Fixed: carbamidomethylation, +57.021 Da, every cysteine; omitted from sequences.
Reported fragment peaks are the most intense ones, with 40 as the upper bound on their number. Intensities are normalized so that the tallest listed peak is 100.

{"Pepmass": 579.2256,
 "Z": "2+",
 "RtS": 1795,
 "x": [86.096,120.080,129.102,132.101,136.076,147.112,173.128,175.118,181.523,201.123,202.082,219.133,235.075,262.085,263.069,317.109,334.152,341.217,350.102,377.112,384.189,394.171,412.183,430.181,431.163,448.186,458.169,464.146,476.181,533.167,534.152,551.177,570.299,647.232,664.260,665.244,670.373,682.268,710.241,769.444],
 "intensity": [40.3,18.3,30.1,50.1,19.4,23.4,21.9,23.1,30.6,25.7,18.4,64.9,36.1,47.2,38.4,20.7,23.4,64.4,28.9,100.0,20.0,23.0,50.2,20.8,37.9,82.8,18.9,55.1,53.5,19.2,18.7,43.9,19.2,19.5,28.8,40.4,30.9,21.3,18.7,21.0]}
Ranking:
- GGM(ox)DVSM(ox)DNSL (99%)
Elemental formula: C43H72N12O21S2 | Monoisotopic mass: 1156.4376 Da | Precursor error: -0.9 ppm | Bonds covered: 6 of 10 | Source protein: Chromatin target of PRMT1 protein C-terminal domain-containing protein (TGME49_297430, A0A125YLE7) | Measured neutral mass: 1156.437 Da
Ions assigned: y1 +L at 132.101; y2 +S at 219.133; y6 at 682.268; b3 +GGM(ox) at 262.085; b4 +D at 377.112; b5 +V at 476.181; b7 +SM(ox) at 710.241; y2-H2O at 201.123; y6-H2O at 664.260; y6-NH3 at 665.244; b5-CH4SO at 412.183; b5-H2O at 458.169; a5 at 448.186; DNS internal at 317.109; SM(ox)D internal at 350.102; SM(ox)DN internal at 464.146; immonium L/I at 86.096

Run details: Sample origin: Toxoplasma gondii ME49. Bead-bound proteins boiled in reducing buffer, partly separated on 12% Bis-Tris gel, Coomassie-stained, excised, reduced, alkylated, trypsin-digested in gel; 2 h C18 nanoLC on Orbitrap Eclipse, data-dependent HCD MS2. Enzymatic digestion was performed using trypsin. Instrument of acquisition: Orbitrap Eclipse.